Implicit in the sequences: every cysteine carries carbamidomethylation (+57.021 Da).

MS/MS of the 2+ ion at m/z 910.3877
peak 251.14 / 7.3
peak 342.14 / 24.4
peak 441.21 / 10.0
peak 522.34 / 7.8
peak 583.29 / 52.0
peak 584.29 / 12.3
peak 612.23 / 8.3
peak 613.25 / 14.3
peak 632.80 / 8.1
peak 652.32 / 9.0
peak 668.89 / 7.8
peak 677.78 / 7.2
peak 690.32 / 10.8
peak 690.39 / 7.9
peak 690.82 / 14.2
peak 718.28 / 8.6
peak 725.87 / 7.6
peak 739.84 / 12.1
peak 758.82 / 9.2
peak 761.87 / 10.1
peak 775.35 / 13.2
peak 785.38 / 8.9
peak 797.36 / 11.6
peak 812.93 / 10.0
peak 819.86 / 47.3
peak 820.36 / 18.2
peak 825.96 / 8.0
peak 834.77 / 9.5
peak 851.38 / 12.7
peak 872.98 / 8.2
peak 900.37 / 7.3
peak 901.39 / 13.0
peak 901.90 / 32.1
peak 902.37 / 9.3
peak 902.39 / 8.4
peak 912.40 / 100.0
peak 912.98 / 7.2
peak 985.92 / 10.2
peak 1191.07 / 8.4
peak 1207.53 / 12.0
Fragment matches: y2 +CY at 342.14; y3 +V at 441.21; y5 +GD at 613.25; y13²⁺ at 797.36; b5 at 583.29; b7 +HM at 851.38; b10 +REA at 1207.53; b11²⁺ +G at 632.80; b12²⁺ +D at 690.32; b13²⁺ +V at 739.84; b14²⁺ +C at 819.86; p-H2O²⁺ at 901.39; b5 iso1 at 584.29
Likeliest peptide: [-17.0265]-QDLKDHMREAGDVCY
Confidence in the match: confident, 99%
Modified residues: cyclisation to pyroglutamate on the N-terminus; Chemical formula: C75H114N22O27S2; Intensity explained: 40%; Bonds covered: 8 of 14; Precursor neutral mass: 1818.761 Da

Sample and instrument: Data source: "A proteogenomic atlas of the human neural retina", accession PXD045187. The biological material was derived from Homo sapiens. Conditions of this sample: material: neural retina; clinical group: healthy (no visual impairment). Digestion enzyme: chymotrypsin. MS/MS acquired on timsTOF Pro 2. The fragment scans are low resolution (about ±0.5 m/z).